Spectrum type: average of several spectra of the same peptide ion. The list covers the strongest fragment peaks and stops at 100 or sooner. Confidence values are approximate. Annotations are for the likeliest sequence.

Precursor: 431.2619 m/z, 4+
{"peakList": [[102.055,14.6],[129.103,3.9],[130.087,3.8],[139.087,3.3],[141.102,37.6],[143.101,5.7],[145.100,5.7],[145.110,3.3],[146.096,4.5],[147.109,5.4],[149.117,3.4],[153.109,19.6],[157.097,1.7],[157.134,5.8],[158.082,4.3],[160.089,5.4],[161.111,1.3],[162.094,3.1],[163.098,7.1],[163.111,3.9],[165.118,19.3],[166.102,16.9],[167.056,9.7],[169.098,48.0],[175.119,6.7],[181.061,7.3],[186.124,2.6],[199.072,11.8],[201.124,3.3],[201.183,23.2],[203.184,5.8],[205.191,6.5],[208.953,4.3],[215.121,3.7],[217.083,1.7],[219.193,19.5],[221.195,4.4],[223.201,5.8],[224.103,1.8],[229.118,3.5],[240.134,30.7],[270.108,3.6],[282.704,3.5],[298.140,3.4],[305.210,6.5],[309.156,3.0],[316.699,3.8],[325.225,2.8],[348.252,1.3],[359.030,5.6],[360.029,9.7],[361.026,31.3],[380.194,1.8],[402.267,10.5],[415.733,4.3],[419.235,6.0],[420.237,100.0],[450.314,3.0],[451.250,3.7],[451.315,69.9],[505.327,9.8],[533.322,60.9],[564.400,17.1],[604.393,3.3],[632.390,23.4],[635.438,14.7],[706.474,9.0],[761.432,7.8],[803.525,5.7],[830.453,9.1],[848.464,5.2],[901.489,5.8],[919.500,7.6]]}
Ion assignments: y1 +K[iTRAQ8plex] (451.315), y2 +L (564.400), y2++ (282.704), y3 +A (635.438), y4 +A (706.474), y5 +P (803.525), y5++ (402.267), b1 +[iTRAQ8plex]-D (420.237), b2 +L (533.322), b3 +V (632.390), b4 +E (761.432), b5 +S (848.464), b6 +A (919.500), b5-H2O (830.453), b6-H2O (901.489), a2 (505.327), a3 (604.393), int. AP-CO (141.102), int. AP (169.098), int. ES-H2O (199.072), int. VE-CO (201.124), int. ES (217.083), int. VE (229.118), int. APA (240.134), E immonium (102.055), cleaved tag (305.210)
Candidate peptides: {"[iTRAQ8plex]-DLVESAPAALK[iTRAQ8plex]": "near certain, 99%"}
PTMs: an iTRAQ 8-plex tag on the N-terminus and an iTRAQ 8-plex tag on K11; Theoretical neutral mass: 1721.0185 Da; Explained intensity: 63%; Cleavages seen: 10 of 10; Taxon: Escherichia coli

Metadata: The sample originates from Escherichia coli. Precursor fragmentation: HCD.